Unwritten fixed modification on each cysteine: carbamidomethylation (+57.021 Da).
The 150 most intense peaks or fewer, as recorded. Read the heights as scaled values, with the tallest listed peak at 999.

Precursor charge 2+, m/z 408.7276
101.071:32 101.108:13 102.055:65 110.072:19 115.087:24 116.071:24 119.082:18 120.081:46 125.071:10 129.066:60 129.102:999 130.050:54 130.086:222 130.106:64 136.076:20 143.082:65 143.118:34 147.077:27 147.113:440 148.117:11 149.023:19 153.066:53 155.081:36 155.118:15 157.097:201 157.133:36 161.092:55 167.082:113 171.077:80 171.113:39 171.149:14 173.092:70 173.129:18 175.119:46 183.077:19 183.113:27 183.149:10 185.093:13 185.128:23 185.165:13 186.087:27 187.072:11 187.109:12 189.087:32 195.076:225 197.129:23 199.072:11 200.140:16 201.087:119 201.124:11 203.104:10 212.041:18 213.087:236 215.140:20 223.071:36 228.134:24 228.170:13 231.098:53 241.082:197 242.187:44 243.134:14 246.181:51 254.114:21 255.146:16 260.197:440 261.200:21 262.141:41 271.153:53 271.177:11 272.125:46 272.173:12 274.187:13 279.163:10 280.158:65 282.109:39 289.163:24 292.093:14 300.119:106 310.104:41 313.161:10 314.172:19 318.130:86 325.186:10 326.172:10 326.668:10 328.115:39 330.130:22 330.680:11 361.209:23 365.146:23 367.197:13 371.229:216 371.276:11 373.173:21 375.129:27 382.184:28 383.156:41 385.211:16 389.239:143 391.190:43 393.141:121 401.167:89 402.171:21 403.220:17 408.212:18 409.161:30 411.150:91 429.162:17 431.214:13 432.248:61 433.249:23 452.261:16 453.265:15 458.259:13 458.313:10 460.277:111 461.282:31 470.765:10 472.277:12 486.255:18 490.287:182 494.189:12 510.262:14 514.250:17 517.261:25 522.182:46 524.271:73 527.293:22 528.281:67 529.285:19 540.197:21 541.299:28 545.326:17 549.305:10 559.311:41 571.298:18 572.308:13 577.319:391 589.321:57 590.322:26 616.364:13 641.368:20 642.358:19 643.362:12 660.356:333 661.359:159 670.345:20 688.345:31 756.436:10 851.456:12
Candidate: EAALAVDK
Probability: 99%
Calculated monoisotopic mass: 815.4389 Da
Error: +2.2 ppm
Share of listed intensity explained: 27%
From protein: Dihydrolipoyl dehydrogenase (C7S16_0432, A0AAW9CXJ0)
Species: Burkholderia thailandensis
Precursor neutral mass: 815.441 Da
Annotated peaks:
  129.102 y1-H2O
  147.113 y1
  130.086 y1-NH3
  201.087 b2
  173.092 a2
  102.055 a1
  130.106 y1-H2O isotope
  432.248 y4
  272.125 b3
  262.141 y2
  433.249 y4 isotope
  361.209 y3
  254.114 b3-H2O
  670.345 b7
  183.077 b2-H2O
  545.326 y5
  385.211 b4
  101.108 imm(K)
  367.197 b4-H2O
  616.364 y6
  148.117 y1 isotope

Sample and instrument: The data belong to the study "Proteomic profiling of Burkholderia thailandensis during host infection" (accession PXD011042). Species in the dataset: Homo sapiens and Burkholderia thailandensis. Proteolytic enzyme: trypsin. Data were collected on Q Exactive.